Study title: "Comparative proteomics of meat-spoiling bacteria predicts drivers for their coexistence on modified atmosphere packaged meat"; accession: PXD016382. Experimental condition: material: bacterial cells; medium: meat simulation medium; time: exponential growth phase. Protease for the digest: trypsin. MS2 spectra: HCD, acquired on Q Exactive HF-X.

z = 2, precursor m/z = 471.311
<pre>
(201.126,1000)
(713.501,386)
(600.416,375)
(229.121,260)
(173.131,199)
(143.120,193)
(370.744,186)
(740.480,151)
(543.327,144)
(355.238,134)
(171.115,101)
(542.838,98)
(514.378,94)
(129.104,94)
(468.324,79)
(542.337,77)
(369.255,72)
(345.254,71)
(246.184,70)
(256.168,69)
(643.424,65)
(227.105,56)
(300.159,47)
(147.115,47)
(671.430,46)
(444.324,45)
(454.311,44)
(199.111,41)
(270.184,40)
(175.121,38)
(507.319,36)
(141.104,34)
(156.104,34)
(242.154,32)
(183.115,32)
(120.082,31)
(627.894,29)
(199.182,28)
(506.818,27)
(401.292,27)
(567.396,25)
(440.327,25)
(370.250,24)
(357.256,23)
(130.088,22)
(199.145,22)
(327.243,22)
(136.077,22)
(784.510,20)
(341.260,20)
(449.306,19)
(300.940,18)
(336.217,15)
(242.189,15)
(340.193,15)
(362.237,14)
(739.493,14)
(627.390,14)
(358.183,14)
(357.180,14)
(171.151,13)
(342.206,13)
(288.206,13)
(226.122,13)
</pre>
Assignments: 147.115 y1 | 246.184 y2 | 345.254 y3 | 444.324 y4 | 600.416 y6 | 713.501 y7 | 357.256 y7^2 | 229.121 b2 | 342.206 b3 | 129.104 y1-H2O | 130.088 y1-NH3 | 327.243 y3-H2O | 201.126 a2 | 143.120 internal IG-CO | 171.115 internal IG | 171.151 internal VV-CO | 199.145 internal VV | 256.168 internal GVV | 270.184 internal IGV | 355.238 internal GVVV | 369.255 internal IGVV
Proposed sequence: DIIGVVVVK
Confidence: 0.99
PTMs: none | Formula: C44H80N10O12 | Explained intensity: 61% | Cleavages seen: 6 of 8 | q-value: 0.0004 | Taxon: Leuconostoc gasicomitatum | Measured neutral mass: 940.607 Da | Order not fixed by the main ion series: D1-I2, G4-V5